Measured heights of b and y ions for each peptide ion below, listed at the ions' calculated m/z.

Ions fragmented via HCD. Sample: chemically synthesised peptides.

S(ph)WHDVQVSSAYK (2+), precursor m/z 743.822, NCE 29
147.11 31 y1
310.18 35 y2
381.21 12 y3
468.25 9 y4
491.14 9 b3
555.28 30 y5
567.28 100 y10++
606.17 8 b4
654.35 16 y6
660.32 32 y11++
782.40 26 y7
881.47 34 y8
996.50 88 y9
1133.56 15 y10

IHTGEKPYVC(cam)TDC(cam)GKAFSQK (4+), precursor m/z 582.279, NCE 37
147.11 29 y1
251.15 100 b2
275.17 6 y2
309.16 6 y8+++
352.20 11 b3
354.71 3 y6++
362.20 23 y3
382.21 2 b7++
383.22 3 y7++
409.22 2 b4
463.23 21 y8++
463.74 8 b8++
509.27 19 y4
513.27 3 b9++
520.75 3 y9++
521.23 2 b13+++
538.26 6 b5
554.25 15 y14+++
571.27 7 y10++
580.31 37 y5
593.29 2 b10++
596.95 2 y15+++
651.28 27 y11++
658.97 3 y17+++
666.36 5 b6
692.66 6 y18+++
700.82 15 y12++
701.33 12 b12++
708.40 6 y6
765.43 11 y7
781.34 2 b13++
782.35 7 y13++
809.85 3 b14++
830.88 15 y14++
894.92 3 y15++
909.42 1 b16++
925.46 12 y8
926.47 7 b8
1025.54 1 b9
1040.48 10 y9
1141.53 12 y10
1301.56 12 y11
1400.63 3 y12
1401.65 2 b12

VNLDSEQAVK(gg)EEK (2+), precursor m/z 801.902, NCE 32
147.11 12 y1
214.12 100 b2
276.16 12 y2
327.20 13 b3
405.20 16 y3
442.23 11 b4
473.25 3 y7++
581.29 4 y9++
638.80 4 y10++
647.34 59 y4
658.30 4 b6
695.35 5 y11++
746.40 32 y5
752.37 6 y12++
817.44 38 y6
857.40 6 b8
945.50 27 y7
1074.54 22 y8
1161.57 50 y9
1276.60 65 y10
1389.69 22 y11

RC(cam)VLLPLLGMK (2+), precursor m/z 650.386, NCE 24
147.11 27 y1
278.15 17 y2
335.17 50 y3
370.22 7 b6++
448.26 25 y4
483.30 18 b8++
511.81 36 b9++
529.29 9 b4
642.38 100 b5
658.40 36 y6
852.51 40 b7
965.60 48 b8
1022.62 45 b9
1143.66 6 y10
1153.66 46 b10

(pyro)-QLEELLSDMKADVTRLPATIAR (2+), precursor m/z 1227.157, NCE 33
175.12 15 y1
225.12 1 b2
246.16 3 y2
354.17 4 b3
359.24 1 y3
483.21 14 b4
596.29 13 b5
628.38 10 y6
706.42 4 y13++
709.38 4 b6
741.46 6 y7
771.94 100 y14++
829.46 4 y15++
872.97 3 y16++
929.51 2 y17++
986.06 12 y18++
1050.58 8 y19++
1097.68 21 y10
1104.58 1 b20++
1212.71 2 y11
1241.61 2 b11
1356.64 15 b12
1712.85 2 b15

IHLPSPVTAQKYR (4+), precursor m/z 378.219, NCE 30
175.12 17 y1
233.64 1 y3++
251.15 79 b2
274.66 2 b5++
297.67 3 y4++
321.52 22 y8+++
323.19 2 b6++
333.19 14 y5++
338.18 23 y2
364.23 100 b3
383.71 62 y6++
433.25 27 y7++
461.29 2 b4
466.28 27 y3
481.77 42 y8++
525.29 3 y9++
548.32 20 b5
594.34 29 y4
665.37 32 y5
766.42 73 y6
865.49 15 y7

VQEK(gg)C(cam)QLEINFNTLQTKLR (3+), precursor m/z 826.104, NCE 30
175.12 25 y1
228.13 90 b2
288.20 21 y2
357.18 31 b3
379.75 8 y6++
416.30 12 y3
430.27 11 y7++
444.21 5 b6++
487.29 16 y8++
500.75 9 b7++
517.35 35 y4
560.83 23 y9++
565.27 22 b8++
599.31 20 b4
617.85 33 y10++
621.81 10 b9++
645.40 53 y5
674.39 25 y11++
678.83 4 b10++
738.91 27 y12++
752.37 11 b11++
758.49 45 y6
759.35 9 b5
795.45 21 y13++
859.54 65 y7
887.40 17 b6
939.50 67 y15++
973.58 100 y8
1000.49 17 b7
1060.57 62 y16++
1120.65 57 y9
1125.09 86 y17++
1129.53 30 b8
1234.69 79 y10
1242.61 11 b9
1347.77 27 y11
1476.82 19 y12
1589.90 9 y13

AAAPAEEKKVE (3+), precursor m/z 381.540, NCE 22
143.08 21 b2
148.06 2 y1
214.12 3 b3
247.13 1 y2
316.68 1 y5++
381.21 3 y6++
416.72 3 y7++
465.25 79 y8++
500.77 100 y9++
503.32 1 y4
536.29 36 y10++
632.36 2 y5
761.40 2 y6
832.44 4 y7
929.49 2 y8

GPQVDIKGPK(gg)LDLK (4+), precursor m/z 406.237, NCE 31
147.11 41 y1
155.08 27 b2
244.66 2 y4++
260.20 100 y2
283.14 18 b3
369.71 2 b7++
375.22 23 y3
375.90 2 y9+++
382.21 11 b4
398.22 2 b8++
414.25 11 y6++
442.76 8 y7++
488.31 25 y4
497.24 16 b5
506.81 20 y8++
563.35 4 y9++
567.82 6 b10++
610.32 3 b6
620.87 10 y10++
624.36 4 b11++
738.41 7 b7
827.50 17 y6
884.52 12 y7

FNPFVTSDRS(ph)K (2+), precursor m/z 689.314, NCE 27
147.11 1 y1
262.12 29 b2
359.17 5 b3
387.16 1 y6++
470.21 4 y3
506.24 7 b4
558.76 100 y9++
605.31 6 b5
615.78 7 y10++
672.27 7 y5
706.36 2 b6
773.32 23 y6
872.39 19 y7
1116.51 30 y9